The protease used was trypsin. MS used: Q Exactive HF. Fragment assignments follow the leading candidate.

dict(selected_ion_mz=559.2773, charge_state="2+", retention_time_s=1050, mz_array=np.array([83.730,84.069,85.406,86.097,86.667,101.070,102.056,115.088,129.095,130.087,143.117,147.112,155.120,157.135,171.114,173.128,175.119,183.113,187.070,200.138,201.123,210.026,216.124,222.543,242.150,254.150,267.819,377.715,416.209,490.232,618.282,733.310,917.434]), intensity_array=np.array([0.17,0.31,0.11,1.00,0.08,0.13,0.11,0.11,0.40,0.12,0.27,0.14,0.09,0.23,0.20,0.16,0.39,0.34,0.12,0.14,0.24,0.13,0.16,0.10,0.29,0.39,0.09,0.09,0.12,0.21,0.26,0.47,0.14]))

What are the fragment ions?
immonium L/I (86.097) | immonium Q (101.070) | immonium E (102.056) | a2 (173.128) | y1 (175.119) | b2-H2O (183.113) | b2 (201.123) | b3-H2O (254.150) | y5 (618.282) | y6 (733.310) | y8 (917.434)

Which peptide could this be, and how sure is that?
1. LSAIDQAEDR: high